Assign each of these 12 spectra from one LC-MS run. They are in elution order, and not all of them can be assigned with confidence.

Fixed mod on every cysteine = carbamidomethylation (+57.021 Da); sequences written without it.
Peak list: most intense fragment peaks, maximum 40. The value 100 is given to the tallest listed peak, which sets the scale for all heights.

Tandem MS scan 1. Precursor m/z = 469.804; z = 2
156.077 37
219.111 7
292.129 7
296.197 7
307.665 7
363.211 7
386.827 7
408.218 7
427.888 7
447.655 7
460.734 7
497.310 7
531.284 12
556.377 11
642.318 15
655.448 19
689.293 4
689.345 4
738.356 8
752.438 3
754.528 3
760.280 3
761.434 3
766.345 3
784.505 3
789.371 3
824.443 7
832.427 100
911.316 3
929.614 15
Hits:
* SPVVAKPLK 90%
Bonds covered: 3 of 8; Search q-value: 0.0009; Order taken from the database: S1-P2, A5-K9
Peak assignments: y5 at 556.377 | y6 +V at 655.448 | y7 +V at 754.528

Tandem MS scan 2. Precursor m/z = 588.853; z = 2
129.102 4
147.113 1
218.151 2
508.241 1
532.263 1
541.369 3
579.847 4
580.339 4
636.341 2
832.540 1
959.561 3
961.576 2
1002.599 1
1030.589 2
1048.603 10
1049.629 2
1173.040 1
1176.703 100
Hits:
* KSEYKPILAK 99%
Bonds covered: 7 of 9; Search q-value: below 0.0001; Order taken from the database: P6-L8
Peak assignments: y1 +K at 147.113 | y2 +A at 218.151 | y5 +PIL at 541.369 | y7 +YK at 832.540 | y8 +E at 961.576 | y9 +S at 1048.603 | b4 at 508.241 | b5 +K at 636.341 | b8 +PIL at 959.561 | b9 +A at 1030.589 | y1-H2O at 129.102 | a9 at 1002.599 | precursor-H2O++ at 579.847 | precursor-NH3++ at 580.339 | precursor at 1176.703

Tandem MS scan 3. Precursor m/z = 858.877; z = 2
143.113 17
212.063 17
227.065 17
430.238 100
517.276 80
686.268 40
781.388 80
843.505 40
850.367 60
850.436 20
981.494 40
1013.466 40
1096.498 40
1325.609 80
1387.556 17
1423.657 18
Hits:
* NNYDNDSITYSPTGR 90%
Bonds covered: 5 of 14; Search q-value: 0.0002; Order taken from the database: N1-Y3, D4-D6, S7-I8, T9-Y10, P12-R15
Peak assignments: y4 at 430.238 | y5 +S at 517.276 | y7 +TY at 781.388 | y9 +SI at 981.494 | y12 +DND at 1325.609 | b2-NH3 at 212.063 | precursor-NH3++ at 850.367

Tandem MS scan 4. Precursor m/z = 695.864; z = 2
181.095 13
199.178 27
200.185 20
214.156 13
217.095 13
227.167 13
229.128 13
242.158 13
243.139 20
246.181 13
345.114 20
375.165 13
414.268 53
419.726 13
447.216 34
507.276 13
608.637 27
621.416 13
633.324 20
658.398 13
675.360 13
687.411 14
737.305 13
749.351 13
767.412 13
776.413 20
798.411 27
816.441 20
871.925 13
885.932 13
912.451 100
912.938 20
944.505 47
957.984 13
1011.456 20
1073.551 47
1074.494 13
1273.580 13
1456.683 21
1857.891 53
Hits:
* FGLEGAESSVPGIK 90%
Bonds covered: 6 of 13; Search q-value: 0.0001; Order taken from the database: F1-L3, G5-A6, S8-V10, G12-K14
Peak assignments: y4 at 414.268 | y7 +SSV at 687.411 | y8 +E at 816.441 | y10 +GA at 944.505 | y11 +E at 1073.551 | b4 at 447.216 | b11 at 1074.494

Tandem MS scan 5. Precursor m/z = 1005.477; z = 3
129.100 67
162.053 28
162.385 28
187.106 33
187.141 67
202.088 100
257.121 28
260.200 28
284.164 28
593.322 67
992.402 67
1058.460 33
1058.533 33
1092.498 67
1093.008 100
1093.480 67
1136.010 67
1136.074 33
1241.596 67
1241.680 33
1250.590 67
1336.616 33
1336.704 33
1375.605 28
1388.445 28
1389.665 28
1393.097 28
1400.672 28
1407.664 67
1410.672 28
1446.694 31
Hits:
* TLSNVQTSTCSIDSLAEGFDFHTTINR 60%
Peak assignments: y11 at 1336.616 | y20++ at 1136.010 | y22++ +QT at 1250.590 | y25++ +SNV at 1400.672 | b10 at 1092.498 | b13 +SID at 1407.664 | y12-H2O at 1389.665 | y22-H2O++ at 1241.596 | b3-H2O at 284.164 | a2 at 187.141

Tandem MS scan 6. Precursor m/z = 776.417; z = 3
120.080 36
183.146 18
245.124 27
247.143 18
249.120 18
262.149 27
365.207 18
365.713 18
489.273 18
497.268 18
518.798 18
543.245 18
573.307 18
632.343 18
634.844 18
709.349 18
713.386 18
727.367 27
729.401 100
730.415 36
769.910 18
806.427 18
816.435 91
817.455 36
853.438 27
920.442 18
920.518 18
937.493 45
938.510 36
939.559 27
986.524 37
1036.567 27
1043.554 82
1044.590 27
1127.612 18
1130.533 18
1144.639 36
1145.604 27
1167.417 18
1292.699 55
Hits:
* IATQTPDPIVFTGGISPALWSR 90%
Bonds covered: 9 of 21; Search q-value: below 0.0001; Order taken from the database: I1-D7, P8-I9, F11-T12, G14-I15, A18-W20, S21-R22
Peak assignments: y2 +SR at 262.149 | y5 +ALW at 632.343 | y6 +P at 729.401 | y6++ at 365.207 | y7 +S at 816.435 | y9 +GI at 986.524 | y10 +G at 1043.554 | b7 at 727.367 | b9 +PI at 937.493 | b10 +V at 1036.567 | y2-NH3 at 245.124 | b5-H2O at 497.268 | b7-H2O at 709.349 | internal-VF at 247.143 | internal-FT at 249.120 | imm. F at 120.080

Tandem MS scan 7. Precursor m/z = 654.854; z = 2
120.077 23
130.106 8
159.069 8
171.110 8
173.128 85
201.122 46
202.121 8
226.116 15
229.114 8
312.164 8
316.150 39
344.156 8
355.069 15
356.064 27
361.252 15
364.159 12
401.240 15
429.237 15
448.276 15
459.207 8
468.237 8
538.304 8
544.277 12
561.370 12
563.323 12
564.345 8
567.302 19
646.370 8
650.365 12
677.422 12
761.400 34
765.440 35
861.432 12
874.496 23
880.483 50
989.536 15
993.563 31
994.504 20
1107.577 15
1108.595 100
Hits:
* SLDLDGFLSTIK 99%
Bonds covered: 7 of 11; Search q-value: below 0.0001; Order taken from the database: S1-L2, G6-F7, T10-K12
Peak assignments: y3 +TIK at 361.252 | y4 +S at 448.276 | y5 +L at 561.370 | y7 +GF at 765.440 | y8 +D at 880.483 | y9 +L at 993.563 | y10 +D at 1108.595 | b2 +SL at 201.122 | b3 +D at 316.150 | b4 +L at 429.237 | b8 at 861.432 | a2 at 173.128 | a4 at 401.240

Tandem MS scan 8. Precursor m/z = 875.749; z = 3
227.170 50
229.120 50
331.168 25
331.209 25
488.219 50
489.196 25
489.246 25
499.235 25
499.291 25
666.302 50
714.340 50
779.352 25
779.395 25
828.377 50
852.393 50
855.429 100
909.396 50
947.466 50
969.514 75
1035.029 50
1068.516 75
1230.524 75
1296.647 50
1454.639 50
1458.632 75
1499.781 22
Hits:
* TLDPTWNESGEVEVVNMYDSVIK 90%
Bonds covered: 6 of 22; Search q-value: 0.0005; Order taken from the database: T1-W6, E8-E11, V14-N16, M17-K23
Peak assignments: y7 at 855.429 | y11 at 1296.647 | b6 at 714.340 | b7 +N at 828.377 | b11 at 1230.524 | b13 +VE at 1458.632

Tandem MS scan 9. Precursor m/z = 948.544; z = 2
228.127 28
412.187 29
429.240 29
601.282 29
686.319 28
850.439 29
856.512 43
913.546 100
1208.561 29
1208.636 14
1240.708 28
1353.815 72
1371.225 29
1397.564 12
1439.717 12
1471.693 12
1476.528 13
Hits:
* NIDSLIDLVGQGNVLVVK 60%
Peak assignments: y8 at 856.512 | y9 +G at 913.546 | y12 +DLV at 1240.708 | y13 +I at 1353.815 | b4-H2O at 412.187 | b12-NH3 at 1208.636

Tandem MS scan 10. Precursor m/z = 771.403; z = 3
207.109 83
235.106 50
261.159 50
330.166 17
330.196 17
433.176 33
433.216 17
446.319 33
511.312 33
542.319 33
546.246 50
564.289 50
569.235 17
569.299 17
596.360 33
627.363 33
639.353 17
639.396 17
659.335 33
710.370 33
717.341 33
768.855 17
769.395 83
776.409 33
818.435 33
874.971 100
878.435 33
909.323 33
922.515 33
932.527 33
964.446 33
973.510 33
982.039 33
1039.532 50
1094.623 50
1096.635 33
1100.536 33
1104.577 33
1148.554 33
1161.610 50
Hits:
* SFDTILVLDFGSQYSHLITR 90%
Bonds covered: 8 of 19; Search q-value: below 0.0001; Order taken from the database: S1-F2, T4-I5, L8-F10, S12-S15, H16-R20
Peak assignments: y5 at 639.396 | y9 at 1104.577 | y10 +G at 1161.610 | y14++ at 818.435 | y15++ +L at 874.971 | y17++ +TI at 982.039 | y18++ +D at 1039.532 | b2 +SF at 235.106 | b7 at 776.409 | y16-H2O++ at 922.515 | y17-NH3++ at 973.510 | b4-H2O at 433.176 | b5-H2O at 546.246 | b6-H2O at 659.335 | a2 at 207.109 | internal-DTI at 330.166

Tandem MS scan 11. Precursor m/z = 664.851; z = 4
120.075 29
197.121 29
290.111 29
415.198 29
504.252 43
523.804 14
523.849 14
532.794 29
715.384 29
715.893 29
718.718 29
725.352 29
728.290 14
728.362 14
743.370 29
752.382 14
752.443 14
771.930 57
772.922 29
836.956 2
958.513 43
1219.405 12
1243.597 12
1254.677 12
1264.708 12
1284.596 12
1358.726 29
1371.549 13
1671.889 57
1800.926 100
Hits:
* TGMLTPAALEELANIRDEVDSLGIK 90%
Bonds covered: 8 of 24; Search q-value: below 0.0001; Order taken from the database: T1-M3, L4-T5, P6-A8, N14-K25
Peak assignments: y12 at 1358.726 | y13++ +A at 715.384 | y14++ +L at 771.930 | y15 +E at 1671.889 | y16 +E at 1800.926 | b3 +TGM at 290.111 | b5 +LT at 504.252 | b8 +PAA at 743.370 | b8-H2O at 725.352

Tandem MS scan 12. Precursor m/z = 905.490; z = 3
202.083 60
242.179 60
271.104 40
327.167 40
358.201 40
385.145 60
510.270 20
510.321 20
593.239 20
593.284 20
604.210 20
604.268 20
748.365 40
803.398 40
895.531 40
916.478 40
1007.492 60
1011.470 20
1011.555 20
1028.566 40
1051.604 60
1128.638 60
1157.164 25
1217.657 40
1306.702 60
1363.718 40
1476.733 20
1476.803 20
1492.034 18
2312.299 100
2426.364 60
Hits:
* NSSNPLLQSILAIIDKTASAVDASASK 90%
Bonds covered: 7 of 26; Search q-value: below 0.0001; Order taken from the database: N1-S2, P5-L6, L7-A12, I14-K16, T17-K27
Peak assignments: y11 at 1007.492 | y14 +IDK at 1363.718 | y15 +I at 1476.803 | y21++ at 1051.604 | y23 +PL at 2312.299 | y24 +N at 2426.364 | b2 +NS at 202.083 | b3-H2O at 271.104 | b4-H2O at 385.145

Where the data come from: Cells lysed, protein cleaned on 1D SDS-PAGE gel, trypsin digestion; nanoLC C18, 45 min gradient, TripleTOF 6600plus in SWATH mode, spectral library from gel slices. Conditions of this sample: organism: Schwanniomyces etchellsii; strain: CECT 11406; material: yeast cells. Proteolysis: trypsin. Measured on TripleTOF 6600+.